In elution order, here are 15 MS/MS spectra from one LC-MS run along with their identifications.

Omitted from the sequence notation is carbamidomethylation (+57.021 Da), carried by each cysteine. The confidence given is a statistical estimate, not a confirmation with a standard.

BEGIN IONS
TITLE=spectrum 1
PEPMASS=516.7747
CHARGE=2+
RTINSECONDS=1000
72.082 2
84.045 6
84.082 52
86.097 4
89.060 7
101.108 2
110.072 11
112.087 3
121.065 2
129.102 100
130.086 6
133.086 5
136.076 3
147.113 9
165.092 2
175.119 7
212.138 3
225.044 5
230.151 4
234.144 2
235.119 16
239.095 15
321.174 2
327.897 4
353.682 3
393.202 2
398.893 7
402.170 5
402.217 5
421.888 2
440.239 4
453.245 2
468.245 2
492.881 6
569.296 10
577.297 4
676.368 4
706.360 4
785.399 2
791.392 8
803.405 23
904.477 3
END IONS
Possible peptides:
1. TKPHTFSSK [0.99]
Fragment assignments: [(84.08, "immonium K-17"), (101.11, "immonium K"), (110.07, "immonium H"), (129.10, "y1-18"), (130.09, "y1-17"), (147.11, "y1"), (212.14, "b2-18"), (230.15, "b2"), (234.14, "y2"), (321.17, "y3"), (353.68, "y6^2"), (393.20, "y7-18^2"), (468.25, "y4"), (569.30, "y5"), (706.36, "y6"), (785.40, "y7-18"), (803.41, "y7")]

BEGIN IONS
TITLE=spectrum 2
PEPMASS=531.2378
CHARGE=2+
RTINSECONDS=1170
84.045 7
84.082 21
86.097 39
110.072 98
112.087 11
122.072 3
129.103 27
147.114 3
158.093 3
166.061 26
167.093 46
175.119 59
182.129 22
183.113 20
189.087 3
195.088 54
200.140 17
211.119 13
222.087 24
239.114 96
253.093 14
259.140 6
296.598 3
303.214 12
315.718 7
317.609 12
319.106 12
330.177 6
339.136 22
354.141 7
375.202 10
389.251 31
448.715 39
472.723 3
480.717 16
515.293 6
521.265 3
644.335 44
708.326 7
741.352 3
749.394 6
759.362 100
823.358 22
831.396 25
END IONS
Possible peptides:
1. THDGM(+15.99)DLTR [0.99]
Fragment assignments: [(86.10, "immonium L/I"), (110.07, "immonium H"), (112.09, "immonium R-17"), (158.09, "y1-17"), (175.12, "y1"), (211.12, "a2"), (239.11, "b2"), (259.14, "y2-17"), (354.14, "b3"), (389.25, "y3"), (448.72, "y8-64^2"), (480.72, "y8^2"), (644.34, "y6-64"), (708.33, "y6"), (759.36, "y7-64"), (823.36, "y7")]

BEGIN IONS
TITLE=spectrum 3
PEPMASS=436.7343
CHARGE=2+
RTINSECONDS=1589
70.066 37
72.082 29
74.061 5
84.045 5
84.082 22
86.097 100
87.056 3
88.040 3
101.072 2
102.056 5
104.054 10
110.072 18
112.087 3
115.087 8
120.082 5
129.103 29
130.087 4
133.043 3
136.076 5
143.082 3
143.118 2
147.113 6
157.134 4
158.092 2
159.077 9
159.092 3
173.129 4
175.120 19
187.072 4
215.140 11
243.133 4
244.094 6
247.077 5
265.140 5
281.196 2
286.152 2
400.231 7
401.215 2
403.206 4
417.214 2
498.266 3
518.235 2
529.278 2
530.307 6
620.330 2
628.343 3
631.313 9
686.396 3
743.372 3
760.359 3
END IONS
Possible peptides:
1. DAGVLQNR [0.98]
Fragment assignments: [(72.08, "immonium V"), (84.05, "immonium Q-17"), (86.10, "immonium L/I"), (87.06, "immonium N"), (88.04, "a1"), (101.07, "immonium Q"), (112.09, "immonium R-17"), (158.09, "y1-17"), (159.08, "a2"), (175.12, "y1"), (187.07, "b2"), (244.09, "b3"), (530.31, "y4"), (686.40, "y6")]
Probably co-isolated: MDVEPQR/2 at m/z 437.71, with b2 247.08, y3 400.23, y4 529.28, y5 628.34, y6 743.37

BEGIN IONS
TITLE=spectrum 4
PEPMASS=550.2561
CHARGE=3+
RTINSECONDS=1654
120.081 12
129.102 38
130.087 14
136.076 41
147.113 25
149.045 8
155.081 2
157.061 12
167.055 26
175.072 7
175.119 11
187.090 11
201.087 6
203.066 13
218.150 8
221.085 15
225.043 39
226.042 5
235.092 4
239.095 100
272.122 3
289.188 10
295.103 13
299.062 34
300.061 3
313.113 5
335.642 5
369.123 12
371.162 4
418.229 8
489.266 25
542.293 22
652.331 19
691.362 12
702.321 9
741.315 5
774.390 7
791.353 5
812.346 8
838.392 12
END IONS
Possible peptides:
1. SDSKHDAANAYAEAAK [0.99]
Fragment assignments: [(129.10, "y1-18"), (130.09, "y1-17"), (136.08, "immonium Y"), (147.11, "y1"), (175.07, "a2"), (201.09, "b4-17^2"), (203.07, "b2"), (218.15, "y2"), (272.12, "internal AEA"), (289.19, "y3"), (335.64, "b6^2"), (371.16, "b7^2"), (418.23, "y4"), (489.27, "y5"), (652.33, "y6"), (741.32, "b7"), (812.35, "b8")]

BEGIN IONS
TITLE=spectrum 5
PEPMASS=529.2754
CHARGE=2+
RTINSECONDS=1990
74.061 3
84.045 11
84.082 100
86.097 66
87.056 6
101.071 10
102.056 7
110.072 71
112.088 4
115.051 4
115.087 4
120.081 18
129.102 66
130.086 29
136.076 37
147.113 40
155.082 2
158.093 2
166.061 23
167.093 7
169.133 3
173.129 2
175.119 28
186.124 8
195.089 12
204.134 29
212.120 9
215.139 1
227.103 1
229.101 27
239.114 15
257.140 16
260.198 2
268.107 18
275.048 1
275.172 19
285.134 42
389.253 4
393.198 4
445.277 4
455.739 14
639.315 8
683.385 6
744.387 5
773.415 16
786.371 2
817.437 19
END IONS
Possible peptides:
1. FHGGVDGLAGK [0.99]
Fragment assignments: [(84.08, "immonium K-17"), (86.10, "immonium L/I"), (87.06, "internal GG-28"), (110.07, "immonium H"), (115.05, "internal GG"), (120.08, "immonium F"), (129.10, "y1-18"), (130.09, "y1-17"), (147.11, "y1"), (167.09, "internal HG-28"), (186.12, "y2-18"), (195.09, "internal HG"), (204.13, "y2"), (257.14, "a2"), (275.17, "y3"), (285.13, "b2"), (445.28, "y5"), (455.74, "y10^2"), (773.42, "y9")]

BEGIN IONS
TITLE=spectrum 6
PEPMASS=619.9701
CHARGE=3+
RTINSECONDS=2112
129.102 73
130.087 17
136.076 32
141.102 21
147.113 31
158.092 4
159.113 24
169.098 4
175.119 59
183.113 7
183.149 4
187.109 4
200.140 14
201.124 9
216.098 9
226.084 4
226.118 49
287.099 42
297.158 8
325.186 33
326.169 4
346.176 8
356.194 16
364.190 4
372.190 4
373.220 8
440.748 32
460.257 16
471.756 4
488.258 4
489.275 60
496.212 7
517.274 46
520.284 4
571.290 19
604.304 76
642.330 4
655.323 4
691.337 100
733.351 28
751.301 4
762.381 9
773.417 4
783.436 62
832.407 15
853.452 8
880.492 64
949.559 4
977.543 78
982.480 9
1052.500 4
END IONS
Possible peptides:
1. DGNIKPLDENASSGSPTR [0.99]
Fragment assignments: [(158.09, "y1-17"), (175.12, "y1"), (287.10, "b3"), (326.17, "internal PLD"), (346.18, "y7^2"), (356.19, "y3-17"), (373.22, "y3"), (460.26, "y4"), (517.27, "y5"), (604.30, "y6"), (691.34, "y7"), (762.38, "y8"), (853.45, "b8"), (982.48, "b9")]

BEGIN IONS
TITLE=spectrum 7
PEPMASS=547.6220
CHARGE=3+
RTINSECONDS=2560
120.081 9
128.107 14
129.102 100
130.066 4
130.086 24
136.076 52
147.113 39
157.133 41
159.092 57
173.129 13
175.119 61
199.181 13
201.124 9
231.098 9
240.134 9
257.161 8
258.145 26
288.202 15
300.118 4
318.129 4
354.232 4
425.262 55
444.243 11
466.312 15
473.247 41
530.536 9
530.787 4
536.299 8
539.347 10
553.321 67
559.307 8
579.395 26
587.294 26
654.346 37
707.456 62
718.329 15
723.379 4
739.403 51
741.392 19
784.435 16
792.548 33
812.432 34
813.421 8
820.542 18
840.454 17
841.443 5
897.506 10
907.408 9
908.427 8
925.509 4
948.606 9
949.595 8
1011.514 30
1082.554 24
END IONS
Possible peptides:
1. KTESLAGNTWQHLR [0.98]
Fragment assignments: [(159.09, "immonium W"), (175.12, "y1"), (288.20, "y2"), (300.12, "internal TES-18"), (318.13, "internal TES"), (425.26, "y3"), (536.30, "y4-17"), (553.32, "y4"), (559.31, "b5"), (739.40, "y5"), (840.45, "y6"), (1011.51, "y8"), (1082.55, "y9")]

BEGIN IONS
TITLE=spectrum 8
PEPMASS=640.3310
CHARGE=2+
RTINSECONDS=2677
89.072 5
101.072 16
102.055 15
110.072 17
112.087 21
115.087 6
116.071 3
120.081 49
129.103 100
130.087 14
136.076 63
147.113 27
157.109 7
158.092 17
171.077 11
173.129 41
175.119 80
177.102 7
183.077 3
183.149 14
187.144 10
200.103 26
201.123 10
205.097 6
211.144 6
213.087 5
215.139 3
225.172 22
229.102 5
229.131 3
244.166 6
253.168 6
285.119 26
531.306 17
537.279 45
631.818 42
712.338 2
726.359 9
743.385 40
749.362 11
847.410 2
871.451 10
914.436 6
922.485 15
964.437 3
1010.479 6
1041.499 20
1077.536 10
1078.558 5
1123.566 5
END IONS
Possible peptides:
1. RLFNPDQYAR [0.99]
Fragment assignments: [(101.07, "immonium Q"), (112.09, "immonium R-17"), (120.08, "immonium F"), (136.08, "immonium Y"), (157.11, "y1-18"), (158.09, "y1-17"), (175.12, "y1"), (213.09, "internal PD"), (229.13, "y2-17"), (253.17, "b2-17"), (531.31, "b4"), (537.28, "y4"), (631.82, "prec-17^2"), (726.36, "b6-17"), (743.39, "b6"), (749.36, "y6"), (871.45, "b7"), (1010.48, "y8"), (1123.57, "y9")]

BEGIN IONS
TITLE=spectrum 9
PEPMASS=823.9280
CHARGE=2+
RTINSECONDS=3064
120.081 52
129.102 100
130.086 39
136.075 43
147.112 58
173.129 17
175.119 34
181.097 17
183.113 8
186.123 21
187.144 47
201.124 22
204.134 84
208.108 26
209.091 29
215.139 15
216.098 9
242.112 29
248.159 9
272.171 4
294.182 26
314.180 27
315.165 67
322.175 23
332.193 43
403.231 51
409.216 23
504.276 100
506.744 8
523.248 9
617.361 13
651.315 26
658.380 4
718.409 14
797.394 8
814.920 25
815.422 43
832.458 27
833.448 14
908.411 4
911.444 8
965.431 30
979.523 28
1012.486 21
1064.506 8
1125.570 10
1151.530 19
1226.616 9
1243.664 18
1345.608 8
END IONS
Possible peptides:
1. QPLSNQFNTITAQGK [0.99]
Fragment assignments: [(120.08, "immonium F"), (129.10, "y1-18"), (130.09, "y1-17"), (147.11, "y1"), (173.13, "internal LS-28"), (183.11, "internal LS-18"), (186.12, "y2-18"), (187.14, "internal TI-28"), (201.12, "internal LS"), (204.13, "y2"), (208.11, "b2-18"), (209.09, "b2-17"), (215.14, "internal TI"), (216.10, "internal NT"), (314.18, "y3-18"), (315.17, "y3-17"), (322.18, "b3-17"), (332.19, "y3"), (403.23, "y4"), (504.28, "y5"), (523.25, "b5-17"), (617.36, "y6"), (651.32, "b6-17"), (718.41, "y7"), (797.39, "b7-18"), (814.92, "prec-18^2"), (815.42, "prec-17^2"), (832.46, "y8"), (911.44, "b8-18"), (979.52, "y9"), (1012.49, "b9-18"), (1125.57, "b10-18"), (1226.62, "b11-18")]

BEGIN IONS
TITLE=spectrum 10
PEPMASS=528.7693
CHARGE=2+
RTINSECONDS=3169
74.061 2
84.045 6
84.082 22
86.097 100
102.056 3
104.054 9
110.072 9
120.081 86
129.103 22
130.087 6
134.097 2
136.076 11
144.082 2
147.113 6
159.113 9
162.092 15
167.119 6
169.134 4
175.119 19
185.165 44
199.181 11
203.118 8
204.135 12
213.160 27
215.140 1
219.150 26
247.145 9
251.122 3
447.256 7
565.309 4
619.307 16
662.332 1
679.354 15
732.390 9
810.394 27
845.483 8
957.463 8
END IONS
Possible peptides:
1. VFMNNYIR [0.99]
Fragment assignments: [(86.10, "immonium L/I"), (104.05, "immonium M"), (120.08, "immonium F"), (136.08, "immonium Y"), (175.12, "y1"), (219.15, "a2"), (247.15, "b2"), (565.31, "y4"), (662.33, "y5-17"), (679.35, "y5"), (810.39, "y6"), (957.46, "y7")]

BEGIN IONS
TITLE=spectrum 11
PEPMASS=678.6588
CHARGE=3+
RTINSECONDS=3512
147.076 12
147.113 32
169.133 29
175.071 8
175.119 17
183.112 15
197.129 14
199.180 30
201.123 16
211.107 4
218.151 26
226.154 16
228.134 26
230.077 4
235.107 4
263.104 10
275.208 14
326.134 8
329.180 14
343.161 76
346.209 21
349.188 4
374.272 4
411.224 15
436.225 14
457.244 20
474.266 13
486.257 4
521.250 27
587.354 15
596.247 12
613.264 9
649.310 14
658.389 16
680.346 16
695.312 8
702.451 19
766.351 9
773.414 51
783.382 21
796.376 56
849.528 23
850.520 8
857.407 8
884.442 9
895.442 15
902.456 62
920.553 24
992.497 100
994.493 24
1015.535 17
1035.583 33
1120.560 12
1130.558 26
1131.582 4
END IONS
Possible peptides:
1. QQNQGGVAMGAPVFQGGMTR [0.90]
Fragment assignments: [(175.12, "y1"), (228.13, "internal GVA"), (521.25, "y5"), (596.25, "b6-17"), (613.26, "b6"), (649.31, "y6"), (695.31, "b7-17"), (766.35, "b8-17"), (783.38, "b8"), (796.38, "y7"), (895.44, "y8"), (992.50, "y9"), (1120.56, "y11")]

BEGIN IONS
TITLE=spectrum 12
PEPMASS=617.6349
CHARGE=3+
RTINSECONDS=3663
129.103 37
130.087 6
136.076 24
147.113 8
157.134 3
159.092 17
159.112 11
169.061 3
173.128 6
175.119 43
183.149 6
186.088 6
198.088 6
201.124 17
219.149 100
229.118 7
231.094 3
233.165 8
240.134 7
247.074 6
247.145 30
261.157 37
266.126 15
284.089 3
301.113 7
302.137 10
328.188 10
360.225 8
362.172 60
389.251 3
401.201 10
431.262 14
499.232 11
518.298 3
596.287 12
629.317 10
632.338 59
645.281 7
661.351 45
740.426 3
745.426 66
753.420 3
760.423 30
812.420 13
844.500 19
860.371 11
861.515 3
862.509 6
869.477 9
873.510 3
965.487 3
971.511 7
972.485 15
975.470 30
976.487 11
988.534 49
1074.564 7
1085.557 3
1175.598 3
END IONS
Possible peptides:
1. HQMTFTNM(+15.99)VINETLR [0.99]
Fragment assignments: [(175.12, "y1"), (266.13, "b2"), (389.25, "y3"), (518.30, "y4"), (632.34, "y5"), (645.28, "b5"), (745.43, "y6"), (844.50, "y7"), (860.37, "b7")]

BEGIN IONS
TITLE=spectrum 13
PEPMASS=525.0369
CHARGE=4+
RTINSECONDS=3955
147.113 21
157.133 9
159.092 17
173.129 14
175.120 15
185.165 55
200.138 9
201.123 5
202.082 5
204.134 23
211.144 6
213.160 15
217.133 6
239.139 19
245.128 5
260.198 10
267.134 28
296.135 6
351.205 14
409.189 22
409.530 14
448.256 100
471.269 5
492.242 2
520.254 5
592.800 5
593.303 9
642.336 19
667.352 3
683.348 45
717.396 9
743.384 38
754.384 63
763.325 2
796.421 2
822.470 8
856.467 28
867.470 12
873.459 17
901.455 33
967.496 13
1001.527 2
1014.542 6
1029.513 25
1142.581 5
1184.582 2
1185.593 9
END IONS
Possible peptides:
1. VLSNIRPDAFQLTGHPFGK [0.90]
Fragment assignments: [(147.11, "y1"), (173.13, "internal LS-28"), (185.17, "a2"), (201.12, "internal LS"), (202.08, "internal SN"), (204.13, "y2"), (213.16, "b2"), (217.13, "internal PF-28"), (245.13, "internal PF"), (296.14, "internal TGH"), (351.21, "y3"), (448.26, "y4"), (471.27, "internal SNIR"), (593.30, "y11-17^2"), (642.34, "y6"), (743.38, "y7"), (856.47, "y8"), (967.50, "y9-17")]

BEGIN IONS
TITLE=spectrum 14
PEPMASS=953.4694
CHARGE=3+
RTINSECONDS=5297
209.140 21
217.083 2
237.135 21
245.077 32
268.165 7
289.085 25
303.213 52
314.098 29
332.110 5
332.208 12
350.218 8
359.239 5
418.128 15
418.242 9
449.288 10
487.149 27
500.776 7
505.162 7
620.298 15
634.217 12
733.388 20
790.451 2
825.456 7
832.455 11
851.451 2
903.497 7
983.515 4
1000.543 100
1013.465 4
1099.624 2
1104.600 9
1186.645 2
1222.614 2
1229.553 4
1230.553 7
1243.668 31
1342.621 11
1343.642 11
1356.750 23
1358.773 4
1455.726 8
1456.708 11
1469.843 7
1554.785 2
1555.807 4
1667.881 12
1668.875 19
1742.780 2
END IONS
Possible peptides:
1. (+42.01)-MDESFANLQSSHLLGSVPAVISDDKR [0.99]
Fragment assignments: [(217.08, "internal ES"), (245.08, "internal DE"), (268.17, "internal VPA"), (289.09, "b2"), (303.21, "y2"), (314.10, "internal DES-18"), (332.11, "internal DES"), (418.13, "b3"), (418.24, "y3"), (487.15, "b4-18"), (500.78, "y9^2"), (505.16, "b4"), (620.30, "y5"), (634.22, "b5-18"), (733.39, "y6"), (832.46, "y7"), (903.50, "y8"), (983.52, "y9-17"), (1000.54, "y9"), (1099.62, "y10"), (1186.65, "y11"), (1243.67, "y12"), (1356.75, "y13"), (1469.84, "y14"), (1742.78, "b16-17")]
Probably co-isolated: HVLVILTDMSSYADALR/2 at m/z 952.50, with b2 237.14, b3 350.22, y3 359.24, b4 449.29, y11 1229.55, y13 1455.73, y14 1554.79, y15 1667.88

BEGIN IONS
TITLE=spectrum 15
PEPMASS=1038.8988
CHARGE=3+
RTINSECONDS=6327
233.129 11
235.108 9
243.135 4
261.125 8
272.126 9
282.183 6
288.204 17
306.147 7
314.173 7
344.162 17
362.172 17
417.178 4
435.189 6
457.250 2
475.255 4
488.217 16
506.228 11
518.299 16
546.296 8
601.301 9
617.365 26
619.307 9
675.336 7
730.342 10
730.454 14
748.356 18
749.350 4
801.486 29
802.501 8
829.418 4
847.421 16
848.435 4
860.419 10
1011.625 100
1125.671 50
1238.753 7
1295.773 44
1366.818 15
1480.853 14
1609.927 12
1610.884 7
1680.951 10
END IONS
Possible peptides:
1. SFAEALEVIPYTLAENAGLNPIAIVTELR [0.99]
Fragment assignments: [(233.13, "internal PY-28"), (235.11, "b2"), (243.14, "internal LE"), (261.13, "internal PY"), (272.13, "internal AEA"), (282.18, "internal PIA"), (288.20, "y2"), (306.15, "b3"), (314.17, "internal EAL"), (344.16, "internal PYT-18"), (362.17, "internal PYT"), (417.18, "b4-18"), (435.19, "b4"), (475.26, "internal IPYT"), (488.22, "b5-18"), (506.23, "b5"), (518.30, "y4"), (546.30, "internal PYTLA"), (601.30, "b6-18"), (617.37, "y5"), (619.31, "b6"), (675.34, "internal PYTLAE"), (730.34, "b7-18"), (730.45, "y6"), (748.36, "b7"), (801.49, "y7"), (829.42, "b8-18"), (847.42, "b8"), (1011.63, "y9"), (1125.67, "y10"), (1238.75, "y11"), (1295.77, "y12"), (1366.82, "y13"), (1480.85, "y14"), (1680.95, "y16")]

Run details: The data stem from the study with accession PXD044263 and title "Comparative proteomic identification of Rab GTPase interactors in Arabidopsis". Organism: Arabidopsis thaliana. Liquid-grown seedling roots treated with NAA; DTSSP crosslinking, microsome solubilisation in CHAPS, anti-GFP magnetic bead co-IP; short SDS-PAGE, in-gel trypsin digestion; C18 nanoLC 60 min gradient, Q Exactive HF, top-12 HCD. Conditions of this sample: strain: Col-0; material: roots; treatment: naphthyl acetic acid; dose: 5 µM; time: 3 days after treatment (17 days growth); medium: 0.3x Murashige and Skoog, 1% sucrose, liquid; extract: anti-GFP co-immunoprecipitation of crosslinked microsomes. The sample was digested using trypsin.